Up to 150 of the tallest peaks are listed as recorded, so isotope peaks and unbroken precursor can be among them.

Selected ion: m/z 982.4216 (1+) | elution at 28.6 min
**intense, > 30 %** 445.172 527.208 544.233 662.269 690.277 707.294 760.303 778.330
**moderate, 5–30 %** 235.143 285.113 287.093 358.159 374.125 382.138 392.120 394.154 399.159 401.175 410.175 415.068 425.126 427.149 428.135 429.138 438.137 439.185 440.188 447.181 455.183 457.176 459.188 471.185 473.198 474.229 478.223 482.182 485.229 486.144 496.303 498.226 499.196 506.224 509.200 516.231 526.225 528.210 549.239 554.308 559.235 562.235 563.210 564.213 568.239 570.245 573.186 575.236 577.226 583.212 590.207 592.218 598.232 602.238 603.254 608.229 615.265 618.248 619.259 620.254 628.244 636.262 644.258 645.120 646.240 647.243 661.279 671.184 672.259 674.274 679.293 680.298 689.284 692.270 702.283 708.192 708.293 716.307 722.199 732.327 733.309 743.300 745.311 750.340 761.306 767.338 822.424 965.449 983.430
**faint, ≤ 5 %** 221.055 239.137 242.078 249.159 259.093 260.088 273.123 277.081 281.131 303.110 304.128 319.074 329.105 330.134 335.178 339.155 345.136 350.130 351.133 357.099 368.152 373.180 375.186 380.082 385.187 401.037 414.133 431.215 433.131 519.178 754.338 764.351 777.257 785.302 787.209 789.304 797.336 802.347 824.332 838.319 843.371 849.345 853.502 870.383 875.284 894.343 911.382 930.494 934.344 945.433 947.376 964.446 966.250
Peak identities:
- b3+, 273.123
- int(NGD), 287.093
- b4+, 330.134
- int(SNGD), 374.125
- b5-H2O+, 427.149
- b5-NH3+, 428.135
- y3+, 439.185
- b5+, 445.172
- a6+, 516.231
- b6-H2O+, 526.225
- b6-NH3+, 527.208
- b6-NH3+ M+1, 528.210
- b6+, 544.233
- a7+, 679.293
- b7-H2O+, 689.284
- b7-NH3+, 690.277
- b7+, 707.294
- b7+ M+1, 708.293
- a8+, 750.340
- b8-H2O+, 760.303
- b8-H2O+ M+1, 761.306
- b8+, 778.330
- y7+, 824.332
- y8-NH3+, 894.343
- y8+, 911.382
- p-H2O+, 964.446
Sequence: ASNGDVYAW
Chance of being right: 99%
Modified residues: none; Theoretical neutral mass: 981.4192 Da; Neutral mass: 981.414 Da; Order not shown by the fragments: none

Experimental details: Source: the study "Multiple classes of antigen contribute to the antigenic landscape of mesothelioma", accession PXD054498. Sample origin: Homo sapiens. The peptides went into the measurement without being digested by a protease. Recorded on Bruker Daltonics timsTOF series.